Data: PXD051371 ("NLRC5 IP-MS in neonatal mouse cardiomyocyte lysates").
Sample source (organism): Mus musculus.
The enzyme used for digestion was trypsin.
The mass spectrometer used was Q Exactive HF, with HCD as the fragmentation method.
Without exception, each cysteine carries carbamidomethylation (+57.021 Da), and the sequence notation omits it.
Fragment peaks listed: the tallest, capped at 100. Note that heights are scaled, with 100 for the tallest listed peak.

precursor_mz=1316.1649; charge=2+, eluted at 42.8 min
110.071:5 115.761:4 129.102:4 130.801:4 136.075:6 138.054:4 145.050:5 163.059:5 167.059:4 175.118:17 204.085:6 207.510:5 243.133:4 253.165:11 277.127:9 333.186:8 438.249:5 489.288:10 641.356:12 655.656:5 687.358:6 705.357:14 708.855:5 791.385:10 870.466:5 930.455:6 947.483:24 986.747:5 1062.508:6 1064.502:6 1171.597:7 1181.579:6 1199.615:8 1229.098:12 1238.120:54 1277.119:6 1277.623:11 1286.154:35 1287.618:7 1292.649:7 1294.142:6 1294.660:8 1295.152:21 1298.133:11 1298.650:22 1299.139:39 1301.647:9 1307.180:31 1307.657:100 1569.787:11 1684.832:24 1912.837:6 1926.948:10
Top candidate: IRELETQISELQEDLESERASR
Posterior probability: 90%
Lower-ranked matches: none in contention
Calculated monoisotopic mass: 2630.3148 Da
Share of listed intensity explained: 27%
Cleavages seen: 9 of 21
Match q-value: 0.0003
Measured neutral mass: 2630.315 Da
Explained peaks: 175.118 y1, 333.186 y3, 489.288 y4, 705.357 y6, 947.483 y8, 1062.508 y9, 641.356 b5, 870.466 b7, 1199.615 b10, 1569.787 b13, 1684.832 b14, 1926.948 b16, 1229.098 b21²⁺, 930.455 y8-NH3, 253.165 b2-NH3, 243.133 EL internal